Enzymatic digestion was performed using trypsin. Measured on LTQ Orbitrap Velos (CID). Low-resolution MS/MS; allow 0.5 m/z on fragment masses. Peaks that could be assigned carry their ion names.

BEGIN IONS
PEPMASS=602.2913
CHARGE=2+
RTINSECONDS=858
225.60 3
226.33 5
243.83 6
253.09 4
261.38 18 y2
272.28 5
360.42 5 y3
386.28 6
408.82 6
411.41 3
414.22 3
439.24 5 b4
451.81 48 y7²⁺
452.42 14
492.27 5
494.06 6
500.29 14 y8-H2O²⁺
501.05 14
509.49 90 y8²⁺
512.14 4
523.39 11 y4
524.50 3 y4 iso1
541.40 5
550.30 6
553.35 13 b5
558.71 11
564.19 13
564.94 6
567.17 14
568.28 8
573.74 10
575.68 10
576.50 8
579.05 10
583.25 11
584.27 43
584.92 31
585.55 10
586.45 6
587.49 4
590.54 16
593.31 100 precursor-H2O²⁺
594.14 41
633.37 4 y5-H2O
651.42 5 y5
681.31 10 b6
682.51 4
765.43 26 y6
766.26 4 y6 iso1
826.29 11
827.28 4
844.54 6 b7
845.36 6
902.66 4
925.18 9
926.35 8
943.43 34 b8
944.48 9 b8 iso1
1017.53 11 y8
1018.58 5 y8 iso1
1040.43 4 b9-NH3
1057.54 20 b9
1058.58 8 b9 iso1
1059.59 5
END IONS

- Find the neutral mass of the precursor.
  It is 1202.568 Da, since (m/z − 1.00728) × 2 gives that value.

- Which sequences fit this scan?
  SVDHNQYVNK (secure, 99%)